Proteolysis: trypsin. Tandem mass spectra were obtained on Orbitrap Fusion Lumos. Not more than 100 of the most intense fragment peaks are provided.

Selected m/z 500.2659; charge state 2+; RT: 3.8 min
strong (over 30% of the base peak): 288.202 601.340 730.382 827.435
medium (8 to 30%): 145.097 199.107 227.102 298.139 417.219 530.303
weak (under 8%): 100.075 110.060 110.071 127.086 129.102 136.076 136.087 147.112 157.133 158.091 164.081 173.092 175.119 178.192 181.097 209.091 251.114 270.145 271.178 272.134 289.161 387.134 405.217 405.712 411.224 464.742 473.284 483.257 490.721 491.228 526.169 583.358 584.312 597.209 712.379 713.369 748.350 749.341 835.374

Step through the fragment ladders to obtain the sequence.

The precursor is at m/z 500.2659, its charge is 2+, and its neutral mass is 998.517 Da.

y series from the C-terminal end, starting value H2O + H+ (19.018):
y1 175.119: +156.101 = R
y2 289.161: +114.042 = N
y3 417.219: +128.058 = Q
y4 530.303: +113.084 = L/I
y5 601.340: +71.037 = A
y6 730.382: +129.042 = E
y7 827.435: +97.053 = P
The gap from the last y ion to the whole peptide (MH+) is 172.09, which corresponds to perhaps A + T (order unknown)

Reading the b ions from the N-terminus, with a proton (1.007) as the start:
b2 173.092: +172.085 = perhaps A + T (order unknown)
b3 270.145: +97.053 = P

So far the sequence reads <gap 172.085>PEALQNR, with masses in place of the unread parts. L is written for L/I.

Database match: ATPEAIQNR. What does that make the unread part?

AT weighs 172.085, for the gap of 172.085.
Whole peptide: calculated 998.515 Da, measured 998.517.

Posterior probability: 99%
Matched peaks:
175.119	y1
289.161	y2
417.219	y3
530.303	y4
601.340	y5
730.382	y6
827.435	y7
464.742	y8²⁺
173.092	b2
270.145	b3
158.091	y1-NH3
272.134	y2-NH3
584.312	y5-NH3
712.379	y6-H2O
405.217	y7-H2O²⁺
405.712	y7-NH3²⁺
145.097	a2
181.097	TP-H2O internal
199.107	TP internal
209.091	PE-H2O internal
227.102	PE internal
298.139	PEA internal
411.224	PEAI internal